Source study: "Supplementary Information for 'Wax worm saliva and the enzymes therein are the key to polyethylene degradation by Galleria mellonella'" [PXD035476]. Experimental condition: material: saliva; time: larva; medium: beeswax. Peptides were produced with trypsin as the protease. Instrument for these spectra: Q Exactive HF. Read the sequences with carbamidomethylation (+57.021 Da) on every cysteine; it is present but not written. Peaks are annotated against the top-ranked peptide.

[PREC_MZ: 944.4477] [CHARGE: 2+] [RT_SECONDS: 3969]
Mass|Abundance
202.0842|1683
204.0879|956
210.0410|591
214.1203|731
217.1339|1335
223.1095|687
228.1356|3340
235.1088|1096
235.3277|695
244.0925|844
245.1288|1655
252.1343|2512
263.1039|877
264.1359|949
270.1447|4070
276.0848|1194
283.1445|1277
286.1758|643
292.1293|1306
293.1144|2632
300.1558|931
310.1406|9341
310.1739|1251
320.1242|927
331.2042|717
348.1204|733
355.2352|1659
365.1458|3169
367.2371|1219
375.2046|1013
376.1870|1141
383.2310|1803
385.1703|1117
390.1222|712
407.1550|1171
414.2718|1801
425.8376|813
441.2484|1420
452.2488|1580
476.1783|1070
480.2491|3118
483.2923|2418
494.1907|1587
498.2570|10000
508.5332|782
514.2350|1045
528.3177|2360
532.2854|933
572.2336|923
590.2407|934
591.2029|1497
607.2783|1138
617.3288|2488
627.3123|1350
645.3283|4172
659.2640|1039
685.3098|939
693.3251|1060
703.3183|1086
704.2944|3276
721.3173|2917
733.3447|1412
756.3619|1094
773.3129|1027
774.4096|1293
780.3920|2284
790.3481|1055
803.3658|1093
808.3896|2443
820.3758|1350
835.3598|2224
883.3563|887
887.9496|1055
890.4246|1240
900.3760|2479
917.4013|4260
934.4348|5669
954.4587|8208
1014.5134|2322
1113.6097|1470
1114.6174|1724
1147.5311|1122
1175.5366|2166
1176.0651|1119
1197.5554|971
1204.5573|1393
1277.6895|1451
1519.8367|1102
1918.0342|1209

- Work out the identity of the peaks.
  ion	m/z
y2	310.1406
y4	572.2336
y5	685.3098
y6	756.3619
y8	954.4587
b2	202.0842
b3	365.1458
b4	494.1907
b6	721.3173
b7	835.3598
b8	934.4348
y2-H2O	292.1293
y2-NH3	293.1144
b3-NH3	348.1204
b4-H2O	476.1783
b5-NH3	591.2029
b6-NH3	704.2944
b8-NH3	917.4013
a6	693.3251
int. PTA-H2O	252.1343
int. PTA	270.1447
int. TAL	286.1758
int. ALD	300.1558
int. LDF	376.1870
int. PTAL	383.2310
int. YEN	407.1550
int. NLNV	441.2484
int. PTALD	498.2570
int. PTALDF	645.3283

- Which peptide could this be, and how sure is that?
  NSYENLNVPTALDFYQ - 99%